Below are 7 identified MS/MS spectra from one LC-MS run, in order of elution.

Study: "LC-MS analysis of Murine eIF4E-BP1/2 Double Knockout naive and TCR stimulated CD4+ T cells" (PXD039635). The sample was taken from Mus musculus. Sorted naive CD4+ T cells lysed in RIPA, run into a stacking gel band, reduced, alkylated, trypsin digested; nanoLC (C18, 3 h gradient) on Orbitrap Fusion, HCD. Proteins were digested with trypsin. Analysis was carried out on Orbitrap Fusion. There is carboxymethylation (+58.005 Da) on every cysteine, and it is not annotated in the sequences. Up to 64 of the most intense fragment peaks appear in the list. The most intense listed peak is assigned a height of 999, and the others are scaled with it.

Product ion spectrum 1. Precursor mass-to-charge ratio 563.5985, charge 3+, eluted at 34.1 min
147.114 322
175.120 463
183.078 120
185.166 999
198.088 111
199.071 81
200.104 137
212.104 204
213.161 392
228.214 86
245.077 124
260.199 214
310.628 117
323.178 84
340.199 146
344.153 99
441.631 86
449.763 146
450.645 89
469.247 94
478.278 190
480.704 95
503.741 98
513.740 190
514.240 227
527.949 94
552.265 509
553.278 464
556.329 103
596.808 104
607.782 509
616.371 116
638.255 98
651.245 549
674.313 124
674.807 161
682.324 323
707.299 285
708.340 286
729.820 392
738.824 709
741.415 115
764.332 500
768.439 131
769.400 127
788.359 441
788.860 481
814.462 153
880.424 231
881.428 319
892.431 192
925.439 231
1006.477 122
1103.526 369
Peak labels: y1 +R 175.120, y5 651.245, y6 +I 764.332, y7 +K 892.431, y8 +N 1006.477, y8^2 503.741, y9 +P 1103.526, y9^2 552.265, y11^2 +DE 674.313, y12^2 +E 738.824, y13^2 +V 788.359, b2 +IV 213.161, y3-NH3 344.153, y10-H2O^2 607.782, y12-H2O^2 729.820, a2 185.166, internal PN 212.104, internal ED 245.077, internal PNK 340.199, internal EPNK 469.247, y13^2 iso1 788.860
Assignment: IVEDEPNKICEADR - 99%
Mods: only the fixed ones
Explained intensity: 57%
From protein: Exportin-2 (Cse1l, Q9ERK4)

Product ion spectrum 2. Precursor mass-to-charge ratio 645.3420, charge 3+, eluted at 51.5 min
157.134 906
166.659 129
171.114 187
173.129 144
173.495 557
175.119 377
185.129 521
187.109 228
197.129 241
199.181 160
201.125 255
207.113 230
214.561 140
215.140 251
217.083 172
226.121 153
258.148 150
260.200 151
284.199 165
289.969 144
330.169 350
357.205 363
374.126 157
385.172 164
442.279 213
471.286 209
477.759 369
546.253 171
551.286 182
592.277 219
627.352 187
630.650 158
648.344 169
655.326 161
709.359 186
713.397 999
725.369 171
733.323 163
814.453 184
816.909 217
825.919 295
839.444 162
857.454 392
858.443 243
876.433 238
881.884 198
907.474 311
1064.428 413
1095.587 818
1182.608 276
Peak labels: y1 +R 175.119, y4 +PGI 442.279, y7 +PSS 713.397, y7^2 357.205, y8 +T 814.453, y11 +PPS 1095.587, y12 +S 1182.608, y16^2 825.919, b2 +AI 185.129, b3 +V 284.199, b8 839.444, y14-NH3^2 725.369, y16-H2O^2 816.909, a2 157.134, internal GI 171.114, internal VS 187.109
Assignment: AIVSPFHSPPSTPSSPGIR - 90%
Mods: none
Explained intensity: 45%
From protein: CapZ-interacting protein (Rcsd1, Q3UZA1)

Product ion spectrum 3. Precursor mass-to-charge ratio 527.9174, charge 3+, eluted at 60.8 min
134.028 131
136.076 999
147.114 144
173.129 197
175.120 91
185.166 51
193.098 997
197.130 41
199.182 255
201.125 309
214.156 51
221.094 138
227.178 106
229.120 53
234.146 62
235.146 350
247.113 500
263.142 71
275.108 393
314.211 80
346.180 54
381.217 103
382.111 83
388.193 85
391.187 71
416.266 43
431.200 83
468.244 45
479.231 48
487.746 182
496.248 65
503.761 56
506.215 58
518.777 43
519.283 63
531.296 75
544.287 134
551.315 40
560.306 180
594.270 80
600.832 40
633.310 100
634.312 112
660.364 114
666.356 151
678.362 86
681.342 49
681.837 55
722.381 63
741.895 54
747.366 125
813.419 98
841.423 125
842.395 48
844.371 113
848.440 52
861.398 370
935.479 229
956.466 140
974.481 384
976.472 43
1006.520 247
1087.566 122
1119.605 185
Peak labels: y1 +K 147.114, y2 +S 234.146, y3 +F 381.217, y4 +D 496.248, y5 +H 633.310, y7 +NN 861.398, y7^2 431.200, y8 +I 974.481, y8^2 487.746, y9 +I 1087.566, y9^2 544.287, y10^2 +L 600.832, y11^2 +C 681.342, b2 +GY 221.094, b3 +C 382.111, y7-NH3 844.371, y8-H2O 956.466, y8-NH3^2 479.231, a2 193.098, internal LI-CO 199.182, internal LI 227.178, internal CL-CO 247.113, internal CL 275.108, internal CLI 388.193, Y immonium 136.076
Assignment: GYCLIINNHDFSK - 99%
Mods: only the fixed ones
Explained intensity: 59%
From protein: Caspase-8 (Casp8, O89110)

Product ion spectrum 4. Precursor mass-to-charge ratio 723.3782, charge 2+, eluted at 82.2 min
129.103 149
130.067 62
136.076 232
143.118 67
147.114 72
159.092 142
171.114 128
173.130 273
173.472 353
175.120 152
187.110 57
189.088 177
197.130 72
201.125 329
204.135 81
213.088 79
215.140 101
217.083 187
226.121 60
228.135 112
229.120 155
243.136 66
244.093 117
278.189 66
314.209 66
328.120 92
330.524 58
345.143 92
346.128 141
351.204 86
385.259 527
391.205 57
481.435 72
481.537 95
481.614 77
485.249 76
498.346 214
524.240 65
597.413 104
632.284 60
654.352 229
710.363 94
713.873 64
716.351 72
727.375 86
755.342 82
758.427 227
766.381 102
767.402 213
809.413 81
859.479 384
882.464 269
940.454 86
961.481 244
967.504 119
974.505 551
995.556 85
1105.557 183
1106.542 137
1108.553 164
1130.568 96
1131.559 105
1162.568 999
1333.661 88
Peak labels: y1 +R 175.120, y3 +PL 385.259, y4 +I 498.346, y5 +V 597.413, y6 +C 758.427, y7 +T 859.479, y8 +D 974.505, y9 +M 1105.557, y10 +G 1162.568, b2 +LG 171.114, a2 143.118, internal GIG 228.135
Assignment: LGIGMDTCVIPLR - 99%
Mods: only the fixed ones
Explained intensity: 37%
From protein: Selenide, water dikinase 1 (Sephs1, Q8BH69)

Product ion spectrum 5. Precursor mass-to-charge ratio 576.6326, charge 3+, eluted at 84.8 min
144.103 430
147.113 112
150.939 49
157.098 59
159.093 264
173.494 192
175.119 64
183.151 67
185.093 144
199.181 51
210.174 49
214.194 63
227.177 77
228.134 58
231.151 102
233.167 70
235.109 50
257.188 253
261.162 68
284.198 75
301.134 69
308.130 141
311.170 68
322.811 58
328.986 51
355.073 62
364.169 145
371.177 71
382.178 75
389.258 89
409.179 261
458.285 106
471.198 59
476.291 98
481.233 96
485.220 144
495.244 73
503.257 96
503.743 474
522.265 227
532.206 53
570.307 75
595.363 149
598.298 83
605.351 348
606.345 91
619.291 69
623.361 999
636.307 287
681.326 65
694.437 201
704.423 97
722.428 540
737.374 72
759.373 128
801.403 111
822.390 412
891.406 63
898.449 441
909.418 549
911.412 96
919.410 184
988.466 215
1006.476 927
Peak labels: y1 +K 147.113, y2 +C 308.130, y3 +T 409.179, y4 +L 522.265, y5 +N 636.307, y6 +W 822.390, y7 +S 909.418, y8 +P 1006.476, y8^2 503.743, b3 +KLF 389.258, b4 +S 476.291, b5 +F 623.361, b6 +V 722.428, y7-H2O 891.406, y8-H2O 988.466, b4-H2O 458.285, b5-H2O 605.351, b6-H2O 704.423, a2 214.194, a5 595.363, a6 694.437, internal PS-CO 157.098, internal PS 185.093, internal LF-CO 233.167, internal FS 235.109, internal LF 261.162, internal WN 301.134, internal FSF-H2O 364.169, internal PSW 371.177, internal FSF 382.178, internal PSWN 485.220, W immonium 159.093
Assignment: KLFSFVPSWNLTCK - 99%
Mods: only the fixed ones
Explained intensity: 68%
From protein: Apoptosis-associated speck-like protein containing a CARD (Pycard, Q9EPB4)

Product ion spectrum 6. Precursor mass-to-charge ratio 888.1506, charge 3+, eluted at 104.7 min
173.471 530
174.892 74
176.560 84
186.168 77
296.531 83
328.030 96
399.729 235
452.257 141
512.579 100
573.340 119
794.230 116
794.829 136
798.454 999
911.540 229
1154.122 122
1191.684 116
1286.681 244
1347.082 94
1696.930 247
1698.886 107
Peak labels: y5 573.340, y7 +PQ 798.454, y7^2 399.729, y8 +L 911.540, y11 +TCL 1286.681, y15 1696.930, y20^2 1154.122, b5-NH3 452.257
Assignment: QGGLLVNFHPSILTCLLPQLTSPR - 90%
Mods: only the fixed ones
Explained intensity: 59%
From protein: Cullin-associated NEDD8-dissociated protein 1 (Cand1, Q6ZQ38)

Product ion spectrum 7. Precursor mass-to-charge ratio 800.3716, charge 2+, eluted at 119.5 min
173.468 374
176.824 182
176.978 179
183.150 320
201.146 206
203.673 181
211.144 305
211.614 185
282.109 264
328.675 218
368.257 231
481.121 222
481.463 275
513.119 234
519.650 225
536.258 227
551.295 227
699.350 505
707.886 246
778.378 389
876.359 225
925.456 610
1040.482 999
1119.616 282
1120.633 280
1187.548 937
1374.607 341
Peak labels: y4 536.258, y6 +IE 778.378, y7 +F 925.456, y8 +D 1040.482, y9 +F 1187.548, y11^2 +PL 699.350, b3-H2O 282.109
Assignment: DSPLFDFIESCLR - 99%
Mods: only the fixed ones
Explained intensity: 44%
From protein: Coatomer subunit gamma-1 (Copg1, Q9QZE5)